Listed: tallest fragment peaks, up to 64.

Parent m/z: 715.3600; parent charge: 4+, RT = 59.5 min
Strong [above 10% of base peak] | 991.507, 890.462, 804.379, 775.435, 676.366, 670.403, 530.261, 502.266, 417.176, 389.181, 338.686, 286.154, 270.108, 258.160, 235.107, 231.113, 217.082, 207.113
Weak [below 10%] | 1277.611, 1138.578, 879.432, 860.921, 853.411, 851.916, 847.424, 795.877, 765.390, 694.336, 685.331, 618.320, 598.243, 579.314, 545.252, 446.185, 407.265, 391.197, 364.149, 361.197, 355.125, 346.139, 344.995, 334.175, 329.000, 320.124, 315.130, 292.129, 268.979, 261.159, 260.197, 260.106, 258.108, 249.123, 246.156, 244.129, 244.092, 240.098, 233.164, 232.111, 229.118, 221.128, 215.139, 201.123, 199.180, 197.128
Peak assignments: y2 +IK at 260.197 | y3 +F at 407.265 | y5 +GD at 579.314 | y6 +P at 676.366 | y6 2+ at 338.686 | y7 +V at 775.435 | y8 +D at 890.462 | y9 +T at 991.507 | y10 +F at 1138.578 | b2 +EQ at 258.108 | b11 2+ at 694.336 | b13 2+ +YG at 804.379 | b14 2+ +L at 860.921 | b2-H2O at 240.098 | b3-H2O at 355.125 | b5-H2O at 598.243 | b11-H2O 2+ at 685.331 | b14-H2O 2+ at 851.916 | internal VP at 197.128 | internal TD at 217.082 | internal FT-CO at 221.128 | internal FT-H2O at 231.113 | internal VC(cam)-CO at 232.111 | internal LF-CO at 233.164 | internal QD at 244.092 | internal DK at 244.129 | internal FT at 249.123 | internal VW-CO at 258.160 | internal VC(cam) at 260.106 | internal LF at 261.159 | internal PGD at 270.108 | internal VW at 286.154 | internal GDF at 320.124 | internal YGL at 334.175 | internal FTD-H2O at 346.139 | internal FTD at 364.149 | internal PGDF at 417.176 | internal C(cam)VW at 446.185 | internal PGDFI at 530.261 | internal VC(cam)VW at 545.252
Top candidate: EQDKDKVC(cam)VWVYGLFTDVPGDFIK [highly likely]
Modifications: carbamidomethylation on C8 | Monoisotopic mass: 2857.3997 Da | Precursor error: +3.9 ppm | Explained intensity: 73% | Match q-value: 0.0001 | Protein match: Oleate hydratase (RIL182_03351, C7G8R7) | Protein's organism: Roseburia intestinalis | Order not shown by the fragments: E1-Q2, D3-V11, Y12-G13, G20-D21, I23-K24

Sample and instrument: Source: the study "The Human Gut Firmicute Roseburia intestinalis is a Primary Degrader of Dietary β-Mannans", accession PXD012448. The analysed material came from Roseburia intestinalis L1-82. Proteolysis: trypsin. Spectra were recorded on Q Exactive using HCD fragmentation.